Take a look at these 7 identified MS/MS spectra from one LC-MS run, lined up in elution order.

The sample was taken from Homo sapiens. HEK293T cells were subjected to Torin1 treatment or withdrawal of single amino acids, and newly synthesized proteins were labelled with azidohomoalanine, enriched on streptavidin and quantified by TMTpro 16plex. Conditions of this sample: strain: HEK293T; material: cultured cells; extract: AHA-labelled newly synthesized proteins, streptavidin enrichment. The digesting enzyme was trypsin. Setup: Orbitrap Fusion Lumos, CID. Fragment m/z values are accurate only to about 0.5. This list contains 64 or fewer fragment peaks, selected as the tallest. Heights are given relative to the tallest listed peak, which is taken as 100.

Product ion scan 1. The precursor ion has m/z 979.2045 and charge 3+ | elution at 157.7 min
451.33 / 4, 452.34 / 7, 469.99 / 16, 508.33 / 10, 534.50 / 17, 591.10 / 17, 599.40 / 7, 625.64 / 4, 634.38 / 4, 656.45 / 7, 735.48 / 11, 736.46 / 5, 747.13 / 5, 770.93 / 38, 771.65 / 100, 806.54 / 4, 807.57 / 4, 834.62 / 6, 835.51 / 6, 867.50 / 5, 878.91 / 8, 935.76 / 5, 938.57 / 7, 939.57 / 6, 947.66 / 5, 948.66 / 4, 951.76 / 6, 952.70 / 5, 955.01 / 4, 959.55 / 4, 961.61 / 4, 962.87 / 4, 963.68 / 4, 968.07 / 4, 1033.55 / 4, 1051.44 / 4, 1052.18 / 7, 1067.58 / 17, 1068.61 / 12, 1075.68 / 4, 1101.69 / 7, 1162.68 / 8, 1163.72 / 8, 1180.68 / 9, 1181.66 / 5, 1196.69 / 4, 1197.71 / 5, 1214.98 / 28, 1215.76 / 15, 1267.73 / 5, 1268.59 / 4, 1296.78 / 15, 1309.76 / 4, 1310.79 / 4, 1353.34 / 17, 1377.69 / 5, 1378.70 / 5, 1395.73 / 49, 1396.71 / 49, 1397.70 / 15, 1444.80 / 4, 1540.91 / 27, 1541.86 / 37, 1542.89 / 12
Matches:
1. [TMTpro]-FFGPNAEISQPPALSQLVNLYLGR (prob. 0.99)
Formula: C130[13C]7H212N32[15N]2O37
Precursor mass error: -0.4 ppm
Backbone bonds with an ion: 15 of 23
From protein: Ribosome quality control complex subunit TCF25 (TCF25, Q9BQ70)
What each peak is:
451.33 / 4 (unassigned), 452.34 / 7 (b(1)), 469.99 / 16 (b(6)++), 508.33 / 10 (y(4)), 534.50 / 17 (b(7)++), 591.10 / 17 (b(8)++), 599.40 / 7 (b(2)), 625.64 / 4 (unassigned), 634.38 / 4 (unassigned), 656.45 / 7 (b(3)), 735.48 / 11 (y(6)), 736.46 / 5 (y(6) isotope), 747.13 / 5 (unassigned), 770.93 / 38 (y(14)++), 771.65 / 100 (unassigned), 806.54 / 4 (unassigned), 807.57 / 4 (unassigned), 834.62 / 6 (y(7)), 835.51 / 6 (unassigned), 867.50 / 5 (b(5)), 878.91 / 8 (unassigned), 935.76 / 5 (unassigned), 938.57 / 7 (b(6)), 939.57 / 6 (unassigned), 947.66 / 5 (y(8)), 948.66 / 4 (unassigned), 951.76 / 6 (unassigned), 952.70 / 5 (unassigned), 955.01 / 4 (unassigned), 959.55 / 4 (unassigned), 961.61 / 4 (unassigned), 962.87 / 4 (unassigned), 963.68 / 4 (unassigned), 968.07 / 4 (unassigned), 1033.55 / 4 (unassigned), 1051.44 / 4 (unassigned), 1052.18 / 7 (unassigned), 1067.58 / 17 (b(7)), 1068.61 / 12 (b(7) isotope), 1075.68 / 4 (y(9)), 1101.69 / 7 (unassigned), 1162.68 / 8 (y(10)), 1163.72 / 8 (unassigned), 1180.68 / 9 (b(8)), 1181.66 / 5 (b(8) isotope), 1196.69 / 4 (unassigned), 1197.71 / 5 (unassigned), 1214.98 / 28 (b(20)++), 1215.76 / 15 (unassigned), 1267.73 / 5 (b(9)), 1268.59 / 4 (b(9) isotope), 1296.78 / 15 (unassigned), 1309.76 / 4 (unassigned), 1310.79 / 4 (unassigned), 1353.34 / 17 (unassigned), 1377.69 / 5 (b(10)-H2O), 1378.70 / 5 (b(10)-NH3), 1395.73 / 49 (b(10)), 1396.71 / 49 (b(10) isotope), 1397.70 / 15 (unassigned), 1444.80 / 4 (unassigned), 1540.91 / 27 (y(14)), 1541.86 / 37 (unassigned), 1542.89 / 12 (unassigned)

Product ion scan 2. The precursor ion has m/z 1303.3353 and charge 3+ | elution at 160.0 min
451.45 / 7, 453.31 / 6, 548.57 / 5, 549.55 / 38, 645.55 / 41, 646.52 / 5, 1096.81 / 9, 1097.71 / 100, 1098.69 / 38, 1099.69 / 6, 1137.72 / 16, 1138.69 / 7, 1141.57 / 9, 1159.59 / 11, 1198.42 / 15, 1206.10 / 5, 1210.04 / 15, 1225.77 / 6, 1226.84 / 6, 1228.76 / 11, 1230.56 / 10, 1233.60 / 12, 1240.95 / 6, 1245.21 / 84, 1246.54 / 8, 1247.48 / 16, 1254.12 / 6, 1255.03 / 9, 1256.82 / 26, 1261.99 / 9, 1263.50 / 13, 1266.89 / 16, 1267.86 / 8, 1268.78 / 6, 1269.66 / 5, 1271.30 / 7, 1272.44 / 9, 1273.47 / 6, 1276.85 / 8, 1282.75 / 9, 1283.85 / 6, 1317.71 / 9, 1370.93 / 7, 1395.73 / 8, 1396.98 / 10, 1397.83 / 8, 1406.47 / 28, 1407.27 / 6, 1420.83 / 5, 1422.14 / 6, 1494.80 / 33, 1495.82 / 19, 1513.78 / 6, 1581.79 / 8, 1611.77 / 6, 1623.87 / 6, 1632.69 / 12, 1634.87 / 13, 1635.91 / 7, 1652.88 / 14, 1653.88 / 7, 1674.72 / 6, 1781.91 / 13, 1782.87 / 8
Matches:
1. [TMTpro]-NITDYLIEEVSAEEEELLGSSGGAPPEEPPK[TMTpro] (prob. 0.90)
Formula: C159[13C]14H273N35[15N]4O62
Precursor mass error: +2.1 ppm
Backbone bonds with an ion: 17 of 30
From protein: Serrate RNA effector molecule homolog (SRRT, Q9BXP5)
What each peak is:
451.45 / 7 (y(1)), 453.31 / 6 (unassigned), 548.57 / 5 (y(2)), 549.55 / 38 (y(7)++), 645.55 / 41 (y(3)), 646.52 / 5 (y(3) isotope), 1096.81 / 9 (unassigned), 1097.71 / 100 (y(7)), 1098.69 / 38 (y(7) isotope), 1099.69 / 6 (unassigned), 1137.72 / 16 (b(7)), 1138.69 / 7 (b(7) isotope), 1141.57 / 9 (b(17)++), 1159.59 / 11 (unassigned), 1198.42 / 15 (b(18)++), 1206.10 / 5 (unassigned), 1210.04 / 15 (unassigned), 1225.77 / 6 (y(9)), 1226.84 / 6 (b(19)++), 1228.76 / 11 (unassigned), 1230.56 / 10 (unassigned), 1233.60 / 12 (unassigned), 1240.95 / 6 (unassigned), 1245.21 / 84 (unassigned), 1246.54 / 8 (unassigned), 1247.48 / 16 (unassigned), 1254.12 / 6 (unassigned), 1255.03 / 9 (unassigned), 1256.82 / 26 (unassigned), 1261.99 / 9 (unassigned), 1263.50 / 13 (unassigned), 1266.89 / 16 (b(8)), 1267.86 / 8 (b(8) isotope), 1268.78 / 6 (unassigned), 1269.66 / 5 (unassigned), 1271.30 / 7 (unassigned), 1272.44 / 9 (unassigned), 1273.47 / 6 (unassigned), 1276.85 / 8 (unassigned), 1282.75 / 9 (y(10)), 1283.85 / 6 (y(10) isotope), 1317.71 / 9 (unassigned), 1370.93 / 7 (b(23)++), 1395.73 / 8 (b(9)), 1396.98 / 10 (unassigned), 1397.83 / 8 (unassigned), 1406.47 / 28 (b(24)++), 1407.27 / 6 (unassigned), 1420.83 / 5 (unassigned), 1422.14 / 6 (unassigned), 1494.80 / 33 (b(10)), 1495.82 / 19 (b(10) isotope), 1513.78 / 6 (y(13)), 1581.79 / 8 (b(11)), 1611.77 / 6 (unassigned), 1623.87 / 6 (unassigned), 1632.69 / 12 (b(28)++), 1634.87 / 13 (b(12)-H2O), 1635.91 / 7 (unassigned), 1652.88 / 14 (b(12)), 1653.88 / 7 (b(12) isotope), 1674.72 / 6 (unassigned), 1781.91 / 13 (b(13)), 1782.87 / 8 (b(13) isotope)

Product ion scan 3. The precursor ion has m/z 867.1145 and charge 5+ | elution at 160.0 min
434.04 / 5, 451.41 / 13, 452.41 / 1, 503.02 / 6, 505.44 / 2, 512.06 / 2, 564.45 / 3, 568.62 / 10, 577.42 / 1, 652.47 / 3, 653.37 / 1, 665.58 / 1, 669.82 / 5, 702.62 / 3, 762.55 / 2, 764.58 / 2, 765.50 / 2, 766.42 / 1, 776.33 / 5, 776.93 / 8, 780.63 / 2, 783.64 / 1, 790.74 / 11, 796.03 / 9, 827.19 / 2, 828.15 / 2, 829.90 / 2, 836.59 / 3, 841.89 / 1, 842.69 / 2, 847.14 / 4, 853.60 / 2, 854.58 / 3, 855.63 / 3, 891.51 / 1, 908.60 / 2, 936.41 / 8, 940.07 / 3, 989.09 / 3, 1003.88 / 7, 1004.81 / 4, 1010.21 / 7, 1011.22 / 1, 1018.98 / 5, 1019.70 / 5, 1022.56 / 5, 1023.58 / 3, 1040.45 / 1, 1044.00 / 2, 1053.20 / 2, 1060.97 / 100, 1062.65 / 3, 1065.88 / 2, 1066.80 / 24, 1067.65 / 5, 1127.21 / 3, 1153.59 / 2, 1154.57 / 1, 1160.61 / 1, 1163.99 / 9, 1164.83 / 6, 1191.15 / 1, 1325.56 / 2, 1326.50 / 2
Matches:
1. [TMTpro]-MTDLTSSIPK[TMTpro]PLLPVGNK[TMTpro]PLIWYPLNLLER (prob. 0.90)
Formula: C184[13C]21H335N41[15N]6O51S
Precursor mass error: +1.1 ppm
Backbone bonds with an ion: 4 of 29
From protein: Translation initiation factor eIF2B subunit gamma (EIF2B3, Q9NR50)
What each peak is:
434.04 / 5 (unassigned), 451.41 / 13 (unassigned), 452.41 / 1 (unassigned), 503.02 / 6 (unassigned), 505.44 / 2 (unassigned), 512.06 / 2 (unassigned), 564.45 / 3 (unassigned), 568.62 / 10 (unassigned), 577.42 / 1 (unassigned), 652.47 / 3 (b(3)), 653.37 / 1 (b(3) isotope), 665.58 / 1 (unassigned), 669.82 / 5 (unassigned), 702.62 / 3 (unassigned), 762.55 / 2 (unassigned), 764.58 / 2 (unassigned), 765.50 / 2 (b(4)), 766.42 / 1 (b(4) isotope), 776.33 / 5 (unassigned), 776.93 / 8 (unassigned), 780.63 / 2 (unassigned), 783.64 / 1 (unassigned), 790.74 / 11 (unassigned), 796.03 / 9 (unassigned), 827.19 / 2 (unassigned), 828.15 / 2 (unassigned), 829.90 / 2 (unassigned), 836.59 / 3 (y(7)-H2O), 841.89 / 1 (unassigned), 842.69 / 2 (unassigned), 847.14 / 4 (unassigned), 853.60 / 2 (unassigned), 854.58 / 3 (y(7)), 855.63 / 3 (unassigned), 891.51 / 1 (unassigned), 908.60 / 2 (unassigned), 936.41 / 8 (unassigned), 940.07 / 3 (unassigned), 989.09 / 3 (unassigned), 1003.88 / 7 (unassigned), 1004.81 / 4 (unassigned), 1010.21 / 7 (unassigned), 1011.22 / 1 (unassigned), 1018.98 / 5 (unassigned), 1019.70 / 5 (unassigned), 1022.56 / 5 (b(7)-H2O), 1023.58 / 3 (b(7)-H2O isotope), 1040.45 / 1 (unassigned), 1044.00 / 2 (unassigned), 1053.20 / 2 (unassigned), 1060.97 / 100 (unassigned), 1062.65 / 3 (unassigned), 1065.88 / 2 (unassigned), 1066.80 / 24 (unassigned), 1067.65 / 5 (unassigned), 1127.21 / 3 (unassigned), 1153.59 / 2 (unassigned), 1154.57 / 1 (unassigned), 1160.61 / 1 (unassigned), 1163.99 / 9 (y(17)++), 1164.83 / 6 (unassigned), 1191.15 / 1 (unassigned), 1325.56 / 2 (unassigned), 1326.50 / 2 (unassigned)

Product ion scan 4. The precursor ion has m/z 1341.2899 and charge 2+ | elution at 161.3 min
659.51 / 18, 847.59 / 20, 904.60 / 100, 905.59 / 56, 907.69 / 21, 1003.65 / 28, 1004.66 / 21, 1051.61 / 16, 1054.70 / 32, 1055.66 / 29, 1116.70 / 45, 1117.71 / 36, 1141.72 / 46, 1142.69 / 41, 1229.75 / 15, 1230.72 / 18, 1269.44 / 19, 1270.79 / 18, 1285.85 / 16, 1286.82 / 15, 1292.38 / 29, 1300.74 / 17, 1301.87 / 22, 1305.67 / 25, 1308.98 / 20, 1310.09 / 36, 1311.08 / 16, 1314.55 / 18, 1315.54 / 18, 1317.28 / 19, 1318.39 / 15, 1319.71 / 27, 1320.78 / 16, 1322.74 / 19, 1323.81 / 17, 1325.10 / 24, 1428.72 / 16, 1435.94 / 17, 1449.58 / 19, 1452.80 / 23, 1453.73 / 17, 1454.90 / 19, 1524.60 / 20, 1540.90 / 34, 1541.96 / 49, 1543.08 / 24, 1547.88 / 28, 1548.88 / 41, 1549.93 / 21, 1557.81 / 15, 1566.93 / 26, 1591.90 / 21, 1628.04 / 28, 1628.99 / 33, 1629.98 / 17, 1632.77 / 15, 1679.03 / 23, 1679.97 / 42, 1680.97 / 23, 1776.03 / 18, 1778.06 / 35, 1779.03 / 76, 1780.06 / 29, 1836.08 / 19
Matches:
1. [TMTpro]-QIITFFSPLTILVGPNGAGK[TMTpro] (prob. 0.90)
Formula: C114[13C]14H207N25[15N]4O32
Precursor mass error: -6.0 ppm
Backbone bonds with an ion: 9 of 19
From protein: DNA repair protein RAD50 (RAD50, Q92878)
What each peak is:
659.51 / 18 (b(3)), 847.59 / 20 (y(6)), 904.60 / 100 (y(7)), 905.59 / 56 (y(7) isotope), 907.69 / 21 (b(5)), 1003.65 / 28 (y(8)), 1004.66 / 21 (y(8) isotope), 1051.61 / 16 (unassigned), 1054.70 / 32 (b(6)), 1055.66 / 29 (unassigned), 1116.70 / 45 (y(9)), 1117.71 / 36 (y(9) isotope), 1141.72 / 46 (b(7)), 1142.69 / 41 (b(7) isotope), 1229.75 / 15 (y(10)), 1230.72 / 18 (unassigned), 1269.44 / 19 (unassigned), 1270.79 / 18 (unassigned), 1285.85 / 16 (unassigned), 1286.82 / 15 (unassigned), 1292.38 / 29 (unassigned), 1300.74 / 17 (unassigned), 1301.87 / 22 (unassigned), 1305.67 / 25 (unassigned), 1308.98 / 20 (unassigned), 1310.09 / 36 (unassigned), 1311.08 / 16 (unassigned), 1314.55 / 18 (unassigned), 1315.54 / 18 (unassigned), 1317.28 / 19 (unassigned), 1318.39 / 15 (unassigned), 1319.71 / 27 (unassigned), 1320.78 / 16 (unassigned), 1322.74 / 19 (unassigned), 1323.81 / 17 (unassigned), 1325.10 / 24 (unassigned), 1428.72 / 16 (unassigned), 1435.94 / 17 (b(10)-NH3), 1449.58 / 19 (unassigned), 1452.80 / 23 (b(10)), 1453.73 / 17 (b(10) isotope), 1454.90 / 19 (unassigned), 1524.60 / 20 (unassigned), 1540.90 / 34 (y(13)), 1541.96 / 49 (unassigned), 1543.08 / 24 (unassigned), 1547.88 / 28 (b(11)-H2O), 1548.88 / 41 (unassigned), 1549.93 / 21 (unassigned), 1557.81 / 15 (unassigned), 1566.93 / 26 (unassigned), 1591.90 / 21 (unassigned), 1628.04 / 28 (y(14)), 1628.99 / 33 (y(14) isotope), 1629.98 / 17 (unassigned), 1632.77 / 15 (unassigned), 1679.03 / 23 (b(12)), 1679.97 / 42 (unassigned), 1680.97 / 23 (unassigned), 1776.03 / 18 (unassigned), 1778.06 / 35 (b(13)), 1779.03 / 76 (unassigned), 1780.06 / 29 (unassigned), 1836.08 / 19 (unassigned)

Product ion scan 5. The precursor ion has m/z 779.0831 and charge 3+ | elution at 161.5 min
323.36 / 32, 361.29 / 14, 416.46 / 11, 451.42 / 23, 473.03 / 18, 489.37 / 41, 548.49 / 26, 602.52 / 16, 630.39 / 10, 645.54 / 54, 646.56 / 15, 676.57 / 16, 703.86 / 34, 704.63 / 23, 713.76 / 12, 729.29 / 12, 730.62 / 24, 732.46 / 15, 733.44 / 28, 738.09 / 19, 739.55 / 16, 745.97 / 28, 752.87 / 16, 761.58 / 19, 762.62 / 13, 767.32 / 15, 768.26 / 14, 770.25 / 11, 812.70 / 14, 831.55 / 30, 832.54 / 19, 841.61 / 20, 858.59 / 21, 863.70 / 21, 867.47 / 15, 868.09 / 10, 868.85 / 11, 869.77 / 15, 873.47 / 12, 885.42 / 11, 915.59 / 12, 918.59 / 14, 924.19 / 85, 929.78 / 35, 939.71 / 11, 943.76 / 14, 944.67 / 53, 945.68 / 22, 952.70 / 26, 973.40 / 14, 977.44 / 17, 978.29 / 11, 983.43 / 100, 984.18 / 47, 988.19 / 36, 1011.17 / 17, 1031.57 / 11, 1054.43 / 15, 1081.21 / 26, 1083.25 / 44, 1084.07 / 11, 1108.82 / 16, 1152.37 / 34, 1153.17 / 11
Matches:
1. [TMTpro]-EIEELLNNFAQQIGAWR (prob. 0.90)
Formula: C99[13C]7H164N26[15N]2O31
Precursor mass error: -0.8 ppm
Backbone bonds with an ion: 12 of 16
From protein: Exportin-6 (XPO6, Q96QU8)
What each peak is:
323.36 / 32 (unassigned), 361.29 / 14 (y(2)), 416.46 / 11 (unassigned), 451.42 / 23 (unassigned), 473.03 / 18 (unassigned), 489.37 / 41 (y(4)), 548.49 / 26 (unassigned), 602.52 / 16 (y(5)), 630.39 / 10 (b(8)++), 645.54 / 54 (unassigned), 646.56 / 15 (unassigned), 676.57 / 16 (b(3)), 703.86 / 34 (b(9)++), 704.63 / 23 (unassigned), 713.76 / 12 (unassigned), 729.29 / 12 (unassigned), 730.62 / 24 (y(6)), 732.46 / 15 (unassigned), 733.44 / 28 (unassigned), 738.09 / 19 (unassigned), 739.55 / 16 (b(10)++), 745.97 / 28 (unassigned), 752.87 / 16 (unassigned), 761.58 / 19 (unassigned), 762.62 / 13 (unassigned), 767.32 / 15 (unassigned), 768.26 / 14 (unassigned), 770.25 / 11 (unassigned), 812.70 / 14 (unassigned), 831.55 / 30 (unassigned), 832.54 / 19 (unassigned), 841.61 / 20 (y(7)-NH3), 858.59 / 21 (y(7)), 863.70 / 21 (unassigned), 867.47 / 15 (unassigned), 868.09 / 10 (unassigned), 868.85 / 11 (unassigned), 869.77 / 15 (unassigned), 873.47 / 12 (unassigned), 885.42 / 11 (unassigned), 915.59 / 12 (unassigned), 918.59 / 14 (b(5)), 924.19 / 85 (b(13)++), 929.78 / 35 (y(8)), 939.71 / 11 (unassigned), 943.76 / 14 (unassigned), 944.67 / 53 (unassigned), 945.68 / 22 (unassigned), 952.70 / 26 (b(14)++), 973.40 / 14 (unassigned), 977.44 / 17 (unassigned), 978.29 / 11 (unassigned), 983.43 / 100 (unassigned), 984.18 / 47 (unassigned), 988.19 / 36 (b(15)++), 1011.17 / 17 (unassigned), 1031.57 / 11 (b(6)), 1054.43 / 15 (unassigned), 1081.21 / 26 (b(16)++), 1083.25 / 44 (unassigned), 1084.07 / 11 (unassigned), 1108.82 / 16 (unassigned), 1152.37 / 34 (unassigned), 1153.17 / 11 (unassigned)

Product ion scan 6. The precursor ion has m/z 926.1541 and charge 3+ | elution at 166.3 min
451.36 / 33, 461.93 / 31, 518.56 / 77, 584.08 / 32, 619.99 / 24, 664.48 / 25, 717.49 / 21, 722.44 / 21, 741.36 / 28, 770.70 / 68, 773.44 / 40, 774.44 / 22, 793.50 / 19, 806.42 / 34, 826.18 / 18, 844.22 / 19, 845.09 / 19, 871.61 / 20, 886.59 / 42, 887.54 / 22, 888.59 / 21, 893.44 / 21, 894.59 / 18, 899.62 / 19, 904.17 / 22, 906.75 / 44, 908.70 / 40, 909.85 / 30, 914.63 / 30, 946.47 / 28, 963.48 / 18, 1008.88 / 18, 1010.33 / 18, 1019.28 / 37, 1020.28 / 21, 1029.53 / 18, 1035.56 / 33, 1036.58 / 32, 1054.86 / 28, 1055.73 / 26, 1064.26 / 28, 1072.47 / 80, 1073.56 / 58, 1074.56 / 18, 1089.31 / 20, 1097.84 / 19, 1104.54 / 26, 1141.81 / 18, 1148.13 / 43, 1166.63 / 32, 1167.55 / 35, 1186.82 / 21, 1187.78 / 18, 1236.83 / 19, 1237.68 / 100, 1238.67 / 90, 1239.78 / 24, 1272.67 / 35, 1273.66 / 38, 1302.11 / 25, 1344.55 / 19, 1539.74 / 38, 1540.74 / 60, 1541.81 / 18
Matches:
1. [TMTpro]-VFLEELMAPVASIWLSQDMHR (prob. 0.99)
Formula: C120[13C]7H199N29[15N]2O34S2
Precursor mass error: -0.3 ppm
Backbone bonds with an ion: 12 of 20
From protein: Exportin-5 (XPO5, Q9HAV4)
What each peak is:
451.36 / 33 (unassigned), 461.93 / 31 (unassigned), 518.56 / 77 (unassigned), 584.08 / 32 (unassigned), 619.99 / 24 (unassigned), 664.48 / 25 (b(3)), 717.49 / 21 (b(10)++), 722.44 / 21 (unassigned), 741.36 / 28 (unassigned), 770.70 / 68 (y(13)++), 773.44 / 40 (y(6)), 774.44 / 22 (y(6) isotope), 793.50 / 19 (b(4)), 806.42 / 34 (unassigned), 826.18 / 18 (unassigned), 844.22 / 19 (unassigned), 845.09 / 19 (unassigned), 871.61 / 20 (y(15)++), 886.59 / 42 (y(7)), 887.54 / 22 (y(7) isotope), 888.59 / 21 (unassigned), 893.44 / 21 (unassigned), 894.59 / 18 (unassigned), 899.62 / 19 (unassigned), 904.17 / 22 (unassigned), 906.75 / 44 (unassigned), 908.70 / 40 (unassigned), 909.85 / 30 (unassigned), 914.63 / 30 (unassigned), 946.47 / 28 (b(14)++), 963.48 / 18 (unassigned), 1008.88 / 18 (unassigned), 1010.33 / 18 (unassigned), 1019.28 / 37 (unassigned), 1020.28 / 21 (unassigned), 1029.53 / 18 (unassigned), 1035.56 / 33 (b(6)), 1036.58 / 32 (unassigned), 1054.86 / 28 (unassigned), 1055.73 / 26 (unassigned), 1064.26 / 28 (unassigned), 1072.47 / 80 (y(8)), 1073.56 / 58 (y(8) isotope), 1074.56 / 18 (unassigned), 1089.31 / 20 (unassigned), 1097.84 / 19 (unassigned), 1104.54 / 26 (y(19)-H2O++), 1141.81 / 18 (unassigned), 1148.13 / 43 (unassigned), 1166.63 / 32 (b(7)), 1167.55 / 35 (b(18)++), 1186.82 / 21 (unassigned), 1187.78 / 18 (unassigned), 1236.83 / 19 (unassigned), 1237.68 / 100 (b(8)), 1238.67 / 90 (b(8) isotope), 1239.78 / 24 (unassigned), 1272.67 / 35 (y(10)), 1273.66 / 38 (unassigned), 1302.11 / 25 (b(20)++), 1344.55 / 19 (unassigned), 1539.74 / 38 (y(13)), 1540.74 / 60 (unassigned), 1541.81 / 18 (unassigned)

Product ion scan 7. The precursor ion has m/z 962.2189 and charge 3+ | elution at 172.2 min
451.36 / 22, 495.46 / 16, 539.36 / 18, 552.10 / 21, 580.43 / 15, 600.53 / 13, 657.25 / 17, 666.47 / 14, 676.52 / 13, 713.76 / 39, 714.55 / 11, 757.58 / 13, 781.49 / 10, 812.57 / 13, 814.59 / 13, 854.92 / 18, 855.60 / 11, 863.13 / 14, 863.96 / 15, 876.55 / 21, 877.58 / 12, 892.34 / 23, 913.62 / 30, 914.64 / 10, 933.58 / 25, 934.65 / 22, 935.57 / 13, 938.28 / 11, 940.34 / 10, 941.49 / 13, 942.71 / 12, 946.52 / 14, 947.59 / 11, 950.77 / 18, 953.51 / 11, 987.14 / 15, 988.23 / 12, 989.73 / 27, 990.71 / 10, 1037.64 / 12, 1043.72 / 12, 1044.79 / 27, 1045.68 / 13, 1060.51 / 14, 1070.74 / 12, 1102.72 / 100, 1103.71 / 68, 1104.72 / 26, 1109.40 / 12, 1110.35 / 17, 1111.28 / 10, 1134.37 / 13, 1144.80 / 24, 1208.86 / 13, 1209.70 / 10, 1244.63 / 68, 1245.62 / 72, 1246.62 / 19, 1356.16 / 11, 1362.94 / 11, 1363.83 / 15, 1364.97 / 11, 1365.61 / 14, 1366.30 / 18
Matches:
1. [TMTpro]-LSEELLLPLLSQPTLGSLWDSLR (prob. 0.90)
Formula: C126[13C]7H219N29[15N]2O39
Precursor mass error: +2.3 ppm
Backbone bonds with an ion: 6 of 22
From protein: RNA polymerase II-associated protein 1 (RPAP1, Q9BWH6)
What each peak is:
451.36 / 22 (unassigned), 495.46 / 16 (unassigned), 539.36 / 18 (unassigned), 552.10 / 21 (unassigned), 580.43 / 15 (unassigned), 600.53 / 13 (unassigned), 657.25 / 17 (unassigned), 666.47 / 14 (unassigned), 676.52 / 13 (y(5)), 713.76 / 39 (b(10)++), 714.55 / 11 (unassigned), 757.58 / 13 (unassigned), 781.49 / 10 (unassigned), 812.57 / 13 (unassigned), 814.59 / 13 (unassigned), 854.92 / 18 (unassigned), 855.60 / 11 (unassigned), 863.13 / 14 (unassigned), 863.96 / 15 (unassigned), 876.55 / 21 (y(7) or b(5)), 877.58 / 12 (unassigned), 892.34 / 23 (y(16)++), 913.62 / 30 (unassigned), 914.64 / 10 (unassigned), 933.58 / 25 (y(8)), 934.65 / 22 (unassigned), 935.57 / 13 (unassigned), 938.28 / 11 (unassigned), 940.34 / 10 (unassigned), 941.49 / 13 (unassigned), 942.71 / 12 (unassigned), 946.52 / 14 (unassigned), 947.59 / 11 (unassigned), 950.77 / 18 (unassigned), 953.51 / 11 (unassigned), 987.14 / 15 (unassigned), 988.23 / 12 (unassigned), 989.73 / 27 (b(6)), 990.71 / 10 (b(6) isotope), 1037.64 / 12 (unassigned), 1043.72 / 12 (unassigned), 1044.79 / 27 (unassigned), 1045.68 / 13 (unassigned), 1060.51 / 14 (unassigned), 1070.74 / 12 (unassigned), 1102.72 / 100 (b(7)), 1103.71 / 68 (b(7) isotope), 1104.72 / 26 (unassigned), 1109.40 / 12 (unassigned), 1110.35 / 17 (unassigned), 1111.28 / 10 (unassigned), 1134.37 / 13 (unassigned), 1144.80 / 24 (unassigned), 1208.86 / 13 (unassigned), 1209.70 / 10 (unassigned), 1244.63 / 68 (y(11)), 1245.62 / 72 (unassigned), 1246.62 / 19 (unassigned), 1356.16 / 11 (unassigned), 1362.94 / 11 (unassigned), 1363.83 / 15 (unassigned), 1364.97 / 11 (unassigned), 1365.61 / 14 (unassigned), 1366.30 / 18 (unassigned)